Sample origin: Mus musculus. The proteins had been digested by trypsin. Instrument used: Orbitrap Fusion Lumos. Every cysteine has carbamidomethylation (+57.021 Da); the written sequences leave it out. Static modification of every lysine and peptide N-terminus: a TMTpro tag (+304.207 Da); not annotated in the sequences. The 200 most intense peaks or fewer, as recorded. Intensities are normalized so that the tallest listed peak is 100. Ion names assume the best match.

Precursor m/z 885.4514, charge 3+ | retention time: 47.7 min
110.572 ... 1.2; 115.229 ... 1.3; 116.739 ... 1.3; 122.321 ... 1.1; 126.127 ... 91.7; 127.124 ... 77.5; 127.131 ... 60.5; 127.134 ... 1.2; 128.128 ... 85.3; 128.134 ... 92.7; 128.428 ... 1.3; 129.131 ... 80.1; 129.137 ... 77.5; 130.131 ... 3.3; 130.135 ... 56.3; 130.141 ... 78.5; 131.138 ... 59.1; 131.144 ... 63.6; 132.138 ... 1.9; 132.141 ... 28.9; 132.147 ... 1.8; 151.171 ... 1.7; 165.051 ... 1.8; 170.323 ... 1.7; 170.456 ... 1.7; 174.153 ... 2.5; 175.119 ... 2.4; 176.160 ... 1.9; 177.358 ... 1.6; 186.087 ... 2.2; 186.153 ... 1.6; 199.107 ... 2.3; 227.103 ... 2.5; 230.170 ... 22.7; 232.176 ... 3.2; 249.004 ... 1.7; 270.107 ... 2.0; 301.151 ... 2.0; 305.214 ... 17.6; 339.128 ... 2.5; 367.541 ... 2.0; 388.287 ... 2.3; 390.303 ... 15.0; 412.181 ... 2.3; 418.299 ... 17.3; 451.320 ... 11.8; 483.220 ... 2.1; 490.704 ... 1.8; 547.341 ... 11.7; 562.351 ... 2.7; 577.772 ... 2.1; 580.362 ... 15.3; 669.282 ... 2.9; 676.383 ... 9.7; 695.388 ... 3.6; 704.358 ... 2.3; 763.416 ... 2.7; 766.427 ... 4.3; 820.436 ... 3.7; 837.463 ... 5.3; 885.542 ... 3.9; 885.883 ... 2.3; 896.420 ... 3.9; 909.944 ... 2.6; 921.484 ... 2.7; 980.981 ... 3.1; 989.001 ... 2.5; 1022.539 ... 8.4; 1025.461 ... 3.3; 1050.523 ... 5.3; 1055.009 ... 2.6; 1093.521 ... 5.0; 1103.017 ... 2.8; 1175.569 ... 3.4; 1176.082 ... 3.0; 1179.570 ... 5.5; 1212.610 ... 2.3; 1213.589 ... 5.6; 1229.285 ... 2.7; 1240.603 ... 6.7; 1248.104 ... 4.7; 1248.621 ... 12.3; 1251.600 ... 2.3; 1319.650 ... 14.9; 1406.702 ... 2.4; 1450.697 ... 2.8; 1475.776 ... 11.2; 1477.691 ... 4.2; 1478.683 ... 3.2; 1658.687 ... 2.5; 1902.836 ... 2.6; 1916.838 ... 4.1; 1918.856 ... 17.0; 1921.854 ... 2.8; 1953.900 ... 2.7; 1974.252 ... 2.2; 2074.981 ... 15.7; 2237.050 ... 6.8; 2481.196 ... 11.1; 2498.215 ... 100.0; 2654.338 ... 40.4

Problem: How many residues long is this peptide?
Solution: The peptide has 19 residues.

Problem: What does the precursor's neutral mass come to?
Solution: First m/z − 1.00728, then × 3: 2653.332 Da.

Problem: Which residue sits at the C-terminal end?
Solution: Lysine [K].

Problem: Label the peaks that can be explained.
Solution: 451.320 y1 +K; 580.362 y2 +E; 695.388 y3 +D; 766.427 y4 +A; 837.463 y5 +A; 1022.539 y7 +GQ; 1475.776 y11; 2237.050 y18; 418.299 b1 +I; 547.341 b2 +E; 676.383 b3 +E; 763.416 b4 +S; 820.436 b5 +G; 921.484 b6 +T; 1050.523 b7 +E; 1179.570 b8 +E; 1406.702 b10 +AR; 2074.981 b17; 562.351 y2-H2O; 980.981 y16-H2O²⁺; 1093.521 b18-H2O²⁺; 390.303 a1; 2654.338 prec; 412.181 int PEGQ; 483.220 int PEGQA; 305.214 tag ion; 126.127 reporter; 127.124 reporter; 127.131 reporter; 127.134 reporter; 128.128 reporter; 128.134 reporter; 129.131 reporter; 129.137 reporter; 130.131 reporter; 130.135 reporter; 130.141 reporter; 131.138 reporter; 131.144 reporter; 132.138 reporter; 132.141 reporter; 132.147 reporter

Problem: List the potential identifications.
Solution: IEESGTEEARPEGQAADEK, 0.99

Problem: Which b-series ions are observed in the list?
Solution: b1, b2, b3, b4, b5, b6, b7, b8, b10 and b17.